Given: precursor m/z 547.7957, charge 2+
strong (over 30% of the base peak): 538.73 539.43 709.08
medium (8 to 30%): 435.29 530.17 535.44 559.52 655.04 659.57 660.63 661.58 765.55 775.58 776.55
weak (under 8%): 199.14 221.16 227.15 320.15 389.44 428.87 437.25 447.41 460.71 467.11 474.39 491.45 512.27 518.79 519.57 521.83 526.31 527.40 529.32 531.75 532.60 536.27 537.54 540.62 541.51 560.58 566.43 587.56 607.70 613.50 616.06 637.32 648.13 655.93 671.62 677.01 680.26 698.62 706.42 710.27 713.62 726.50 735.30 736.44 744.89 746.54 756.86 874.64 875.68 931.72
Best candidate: YGVDTGLTLR (prob. 0.99)
Mods: none | Molecular formula: C48H79N13O16 | Monoisotopic mass: 1093.5768 Da | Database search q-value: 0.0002 | Measured neutral mass: 1093.577 Da | Stretches of unproven order: G6-L7, T8-R10
Identified fragments:
| m/z | ion |
|---|---|
| 538.73 | precursor-H2O++ |
| 775.58 | y7 |
| 660.63 | y6 |
| 776.55 | y7 isotope |
| 559.52 | y5 |
| 435.29 | b4 |
| 874.64 | y8 |
| 541.51 | y5-H2O |
| 389.44 | y3 |
| 931.72 | y9 |
| 706.42 | b7 |
| 221.16 | b2 |
| 560.58 | y5 isotope |
| 875.68 | y8 isotope |

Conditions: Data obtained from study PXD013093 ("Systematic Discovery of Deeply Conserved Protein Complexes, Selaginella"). Sample organism: Selaginella moellendorffii. Experimental condition: run type: fraction series; material: green tissue; extract: native protein extract, size exclusion chromatography; fraction: SEC fraction 05. Digestion protease: trypsin. Instrument = Orbitrap Fusion Lumos. The fragment scans are low resolution (about ±0.5 m/z).